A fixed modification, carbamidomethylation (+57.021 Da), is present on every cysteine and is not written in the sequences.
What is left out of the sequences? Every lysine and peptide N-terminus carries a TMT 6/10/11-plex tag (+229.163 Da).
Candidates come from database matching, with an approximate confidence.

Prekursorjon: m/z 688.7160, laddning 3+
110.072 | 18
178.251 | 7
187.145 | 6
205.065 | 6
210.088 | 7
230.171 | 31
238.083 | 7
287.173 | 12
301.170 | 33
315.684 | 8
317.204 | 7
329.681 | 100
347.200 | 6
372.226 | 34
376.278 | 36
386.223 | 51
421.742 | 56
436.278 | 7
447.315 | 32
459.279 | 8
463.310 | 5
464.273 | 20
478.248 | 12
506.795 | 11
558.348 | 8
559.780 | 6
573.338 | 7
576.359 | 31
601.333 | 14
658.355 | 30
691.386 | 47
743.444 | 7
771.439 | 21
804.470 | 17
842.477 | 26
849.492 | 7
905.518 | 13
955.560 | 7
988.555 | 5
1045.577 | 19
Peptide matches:
- SFHGLAIGM(ox)TLDEAK 0.99
Calculated monoisotopic mass: 2063.1127 Da | Precursor error: +6.5 ppm | Share of listed intensity explained: 84% | Backbone bonds with an ion: 14 of 14 | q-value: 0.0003 | Taxon: Desulfitobacterium hafniense | Precursor neutral mass: 2063.126 Da | Order taken from the database: none
Matched peaks: 110.072 [imm H]; 205.065 [int. GM(ox)]; 230.171 [tag ion]; 301.170 [b3^2+]; 317.204 [b1]; 329.681 [b4^2+]; 376.278 [y1]; 386.223 [b5^2+]; 421.742 [b6^2+]; 436.278 [a2]; 447.315 [y2]; 464.273 [b2]; 506.795 [b8^2+]; 558.348 [y3-H2O]; 573.338 [a3]; 576.359 [y3]; 601.333 [b3]; 658.355 [b4]; 691.386 [y4]; 743.444 [a5]; 771.439 [b5]; 804.470 [y5]; 842.477 [b6]; 905.518 [y6]; 955.560 [b7]; 988.555 [y7-CH4SO]; 1045.577 [y8-CH4SO]

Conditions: Organism of origin: Desulfitobacterium hafniense DCB-2. Sample details: strain: DCB-2; material: cells; extract: OFF-Gel peptide fraction; fraction: 05. The protease here was trypsin. Acquisition details: instrument Orbitrap Fusion Lumos, fragmentation HCD.